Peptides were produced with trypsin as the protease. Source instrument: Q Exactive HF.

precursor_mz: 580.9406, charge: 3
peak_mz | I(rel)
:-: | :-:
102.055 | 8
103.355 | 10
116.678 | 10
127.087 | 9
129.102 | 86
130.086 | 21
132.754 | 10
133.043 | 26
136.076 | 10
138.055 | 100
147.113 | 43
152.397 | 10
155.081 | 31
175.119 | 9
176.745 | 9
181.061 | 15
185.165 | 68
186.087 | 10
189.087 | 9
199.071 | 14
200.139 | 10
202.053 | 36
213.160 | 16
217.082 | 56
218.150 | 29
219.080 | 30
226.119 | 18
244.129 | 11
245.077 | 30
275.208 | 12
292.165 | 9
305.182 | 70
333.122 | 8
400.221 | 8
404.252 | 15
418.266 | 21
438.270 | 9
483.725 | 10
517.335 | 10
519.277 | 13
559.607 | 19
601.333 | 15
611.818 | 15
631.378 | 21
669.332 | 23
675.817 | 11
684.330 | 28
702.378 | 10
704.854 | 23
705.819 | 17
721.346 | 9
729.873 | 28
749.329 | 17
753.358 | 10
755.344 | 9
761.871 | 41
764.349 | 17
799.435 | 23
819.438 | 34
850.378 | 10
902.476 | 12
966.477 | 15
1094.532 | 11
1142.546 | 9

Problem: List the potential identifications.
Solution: AM[+15.9949]NADKQM[+15.9949]GMNVISAK
Match probability: 95%

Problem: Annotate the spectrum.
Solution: 129.102 [y1-18]; 305.182 [y3]; 147.113 [y1]; 761.871 [y14^2+]; 819.438 [y8]; 155.081 [b2-64]; 219.080 [b2]; 218.150 [y2]; 729.873 [y14-64^2+]; 704.854 [y13^2+]; 669.332 [y12^2+]; 130.086 [y1-17]; 418.266 [y4]; 631.378 [y6]; 559.607 [precursor-64^3+]; 611.818 [y11^2+]; 966.477 [y9]; 902.476 [y9-64]; 1094.532 [y10]; 517.335 [y5]; 753.358 [y14-17^2+]; 200.139 [y2-18]; 333.122 [b3]

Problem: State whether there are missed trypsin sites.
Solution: 1 in total, after K6.

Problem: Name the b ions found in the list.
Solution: b2 and b3.

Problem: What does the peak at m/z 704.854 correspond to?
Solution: The m/z 704.854 peak is y13^2+, meaning the last 13 residues (ADKQMGMNVISAK), charge 2+.